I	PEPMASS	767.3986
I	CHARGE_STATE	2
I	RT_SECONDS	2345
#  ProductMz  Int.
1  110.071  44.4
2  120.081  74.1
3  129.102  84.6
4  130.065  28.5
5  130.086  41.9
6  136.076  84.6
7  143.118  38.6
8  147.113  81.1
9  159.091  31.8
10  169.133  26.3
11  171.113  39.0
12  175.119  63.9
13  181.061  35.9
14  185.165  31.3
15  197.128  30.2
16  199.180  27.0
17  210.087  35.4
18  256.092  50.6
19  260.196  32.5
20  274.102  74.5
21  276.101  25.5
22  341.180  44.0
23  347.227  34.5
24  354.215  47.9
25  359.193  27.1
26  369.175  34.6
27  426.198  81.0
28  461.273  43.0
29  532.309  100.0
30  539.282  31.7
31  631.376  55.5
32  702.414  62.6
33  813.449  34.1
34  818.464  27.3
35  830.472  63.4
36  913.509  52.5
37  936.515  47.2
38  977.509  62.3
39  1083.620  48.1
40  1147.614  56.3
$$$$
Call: ESGLGLM[Oxidation]QAVANSLK - confident, 99%
Formula: C64H112N18O23S; Theoretical neutral mass: 1532.7868 Da; Bonds covered: 11 of 14; Protein match: Thioredoxin domain-containing protein (PCOR1329_LOCUS47370, A0ABN9UCN9); Location: 152-166
Marked peaks: y(1)-H2O (129.102), y(1)-NH3 (130.086), int(GL-CO) (143.118), y(1) (147.113), int(GL) (171.113), b(3)-H2O (256.092), y(2) (260.196), b(3) (274.102), int(M[Oxidation]Q) (276.101), y(3) (347.227), b(4)-H2O (369.175), b(5)-H2O (426.198), y(4) (461.273), y(5) (532.309), b(6)-H2O (539.282), y(6) (631.376), y(7) (702.414), y(8)-NH3 (813.449), y(8) (830.472), y(9)-CH4SO (913.509), y(9) (977.509), y(11)-CH4SO (1083.620), y(11) (1147.614)

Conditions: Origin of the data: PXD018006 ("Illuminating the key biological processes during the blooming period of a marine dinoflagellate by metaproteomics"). The sample material stems from Prorocentrum donghaiense. Experimental condition: material: cells (field phytoplankton); setting: coastal sea, dinoflagellate bloom area; extract: tryptic peptides, high-pH reversed-phase fraction. Proteins were subjected to digestion with trypsin. The measurements used Q Exactive HF as the mass spectrometer and HCD for fragmentation.